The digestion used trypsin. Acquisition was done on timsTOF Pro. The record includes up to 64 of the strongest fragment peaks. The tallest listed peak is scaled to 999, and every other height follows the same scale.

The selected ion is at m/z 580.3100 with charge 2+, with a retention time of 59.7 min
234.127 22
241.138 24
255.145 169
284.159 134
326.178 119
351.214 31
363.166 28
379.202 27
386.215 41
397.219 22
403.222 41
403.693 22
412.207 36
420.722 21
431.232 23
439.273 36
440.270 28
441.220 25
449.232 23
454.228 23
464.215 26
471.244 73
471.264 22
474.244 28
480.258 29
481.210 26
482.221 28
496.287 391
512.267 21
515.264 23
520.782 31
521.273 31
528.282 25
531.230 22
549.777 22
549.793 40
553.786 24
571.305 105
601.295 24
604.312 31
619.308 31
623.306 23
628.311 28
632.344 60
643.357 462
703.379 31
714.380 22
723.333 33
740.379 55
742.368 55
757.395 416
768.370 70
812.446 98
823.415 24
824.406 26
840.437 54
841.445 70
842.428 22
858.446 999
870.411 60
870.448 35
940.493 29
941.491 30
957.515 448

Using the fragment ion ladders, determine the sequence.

Precursor: m/z 580.3100; charge: 2+; neutral mass: 1158.605 Da.

The y series goes from the C-terminus, and its starting value is water plus a proton (19.018):
y2 255.145: +236.127 = maybe H + V; order not shown
y3 326.178: +71.033 = A
y5 496.287: +170.109 = maybe A + V, or G + L/I; order not shown
y6 643.357: +147.070 = F
y7 757.395: +114.038 = N
y8 858.446: +101.051 = T
y9 957.515: +99.069 = V
Remaining mass between the last y ion and MH+: 202.10 = possibly T + T

Combined: [202.10 Da]VTNF[170.109 Da]A[236.127 Da]. These steps give only the mass of each gap.

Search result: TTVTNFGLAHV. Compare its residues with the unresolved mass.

202.10 = TT (calculated 202.095)
170.109 = GL (calculated 170.106)
236.127 = HV (calculated 236.127)
Total: 1158.603 Da calculated, 1158.605 Da from the precursor.

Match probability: 99%
Ion assignments: y8+ at 858.446, y6+ at 643.357, y9+ at 957.515, y7+ at 757.395, y5+ at 496.287, y2+ at 255.145, b3-H2O+ at 284.159, y3+ at 326.178, precursor-H2O++ at 571.305, y7-NH3+ at 740.379, y8-H2O+ at 840.437, b4+ at 403.222, y10-H2O++ at 520.782, y10-NH3++ at 521.273, y9-NH3+ iso1 at 941.491, y9-NH3+ at 940.493, internal TNF at 363.166, y7++ at 379.202, y8-H2O++ at 420.722